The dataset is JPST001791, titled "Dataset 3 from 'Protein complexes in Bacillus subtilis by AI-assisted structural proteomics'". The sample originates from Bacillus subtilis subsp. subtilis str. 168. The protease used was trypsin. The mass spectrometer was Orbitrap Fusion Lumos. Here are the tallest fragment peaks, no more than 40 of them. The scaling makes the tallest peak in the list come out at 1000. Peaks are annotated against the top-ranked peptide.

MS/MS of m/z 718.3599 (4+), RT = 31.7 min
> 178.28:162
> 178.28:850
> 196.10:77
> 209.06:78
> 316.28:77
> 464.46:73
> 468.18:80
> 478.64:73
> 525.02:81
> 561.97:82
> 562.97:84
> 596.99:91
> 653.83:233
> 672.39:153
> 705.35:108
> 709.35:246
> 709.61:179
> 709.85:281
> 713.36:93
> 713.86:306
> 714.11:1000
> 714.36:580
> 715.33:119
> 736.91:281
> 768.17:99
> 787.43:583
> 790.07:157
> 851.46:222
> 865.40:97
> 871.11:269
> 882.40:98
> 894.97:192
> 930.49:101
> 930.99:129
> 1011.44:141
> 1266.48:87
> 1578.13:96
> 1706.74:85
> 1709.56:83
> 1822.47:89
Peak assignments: 672.39 [y12++] | 736.91 [y13++ +E] | 787.43 [y14++ +T] | 851.46 [y15++ +Q] | 894.97 [y16++ +S] | 596.99 [y16+++] | 930.49 [y17++ +A] | 790.07 [y21+++] | 882.40 [b7] | 1011.44 [b8 +E] | 713.86 [parent-H2O++++] | 714.11 [parent-NH3++++] | 714.36 [parent-NH3++++ isotope] | 930.99 [y17++ isotope]
Likeliest peptide: EMLEHELEASQTEGTRAEVVQKVEK
Confidence: 0.90
Lower-ranked matches: none close
Mods: none
Chemical formula: C120H200N34O45S
Mass error: -0.8 ppm
Explained intensity: 51%
Bond coverage: 8 of 24
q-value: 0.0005
Protein's organism: Bacillus subtilis
Stretches of unproven order: E1-E4, H5-L7, G14-K25